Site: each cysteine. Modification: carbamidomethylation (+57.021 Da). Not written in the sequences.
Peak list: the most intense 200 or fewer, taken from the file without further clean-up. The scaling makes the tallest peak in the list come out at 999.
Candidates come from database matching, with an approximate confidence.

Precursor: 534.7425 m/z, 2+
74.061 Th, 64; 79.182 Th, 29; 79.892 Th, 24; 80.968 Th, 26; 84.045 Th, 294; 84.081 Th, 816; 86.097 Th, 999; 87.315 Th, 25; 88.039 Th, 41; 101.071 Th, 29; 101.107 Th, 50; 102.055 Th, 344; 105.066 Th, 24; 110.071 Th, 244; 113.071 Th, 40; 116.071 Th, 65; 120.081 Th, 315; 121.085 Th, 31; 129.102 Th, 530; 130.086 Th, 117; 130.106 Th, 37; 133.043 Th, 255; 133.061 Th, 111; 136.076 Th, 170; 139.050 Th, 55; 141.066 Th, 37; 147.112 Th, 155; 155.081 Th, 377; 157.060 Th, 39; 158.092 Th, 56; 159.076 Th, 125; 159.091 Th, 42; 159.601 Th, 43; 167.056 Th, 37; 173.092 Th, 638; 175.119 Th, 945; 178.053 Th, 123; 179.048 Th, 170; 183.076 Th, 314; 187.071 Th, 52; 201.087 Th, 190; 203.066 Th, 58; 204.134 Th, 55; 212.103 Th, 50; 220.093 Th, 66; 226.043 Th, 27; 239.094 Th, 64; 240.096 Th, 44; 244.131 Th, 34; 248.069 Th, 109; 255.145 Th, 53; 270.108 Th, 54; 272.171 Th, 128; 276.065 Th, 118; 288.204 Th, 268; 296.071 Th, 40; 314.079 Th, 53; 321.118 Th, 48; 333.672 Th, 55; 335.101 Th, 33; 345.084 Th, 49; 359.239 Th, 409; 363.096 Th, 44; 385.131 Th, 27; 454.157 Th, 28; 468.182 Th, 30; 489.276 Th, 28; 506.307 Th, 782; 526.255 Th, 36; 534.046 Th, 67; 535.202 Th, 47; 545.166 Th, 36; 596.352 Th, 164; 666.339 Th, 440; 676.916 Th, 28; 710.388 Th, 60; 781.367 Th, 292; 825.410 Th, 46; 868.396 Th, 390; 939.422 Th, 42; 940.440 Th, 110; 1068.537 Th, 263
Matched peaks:
E-H2O immonium: 84.045
L/I immonium: 86.097
a(1): 102.055
F immonium: 120.081
F immonium 13C: 121.085
C(cam) immonium: 133.043
AS-H2O internal: 141.066
y(1)-NH3: 158.092
AS internal: 159.076
a(2): 173.092
y(1): 175.119
b(2)-H2O: 183.076
b(2): 201.087
SN[Deamidated] internal: 203.066
N[Deamidated]C-CO internal: 248.069
b(3)-H2O: 270.108
N[Deamidated]C internal: 276.065
y(2): 288.204
y(5) 2+: 333.672
SN[Deamidated]C-H2O internal: 345.084
y(3): 359.239
SN[Deamidated]C internal: 363.096
b(4)-H2O: 385.131
y(4)-NH3: 489.276
y(4): 506.307
b(5)-H2O: 545.166
y(5): 666.339
y(6): 781.367
y(7): 868.396
Leading candidate: EASN[Deamidated]CFAIR
Conf.: firm, 99%
Chemical formula: C44H69N13O16S; Monoisotopic mass: 1067.4706 Da; Precursor mass error: -0.1 ppm; Share of listed intensity explained: 60%; Protein's organism: Homo sapiens; Residues whose order the peaks leave open: E1-A2

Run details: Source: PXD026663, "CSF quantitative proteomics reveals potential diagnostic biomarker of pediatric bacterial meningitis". Sample from Homo sapiens. Sample conditions: material: cerebrospinal fluid. Digestion: trypsin. Acquisition was done on Q Exactive. These are deconvoluted peaks, so an ion of higher charge, the precursor included, can appear at its 1+ m/z.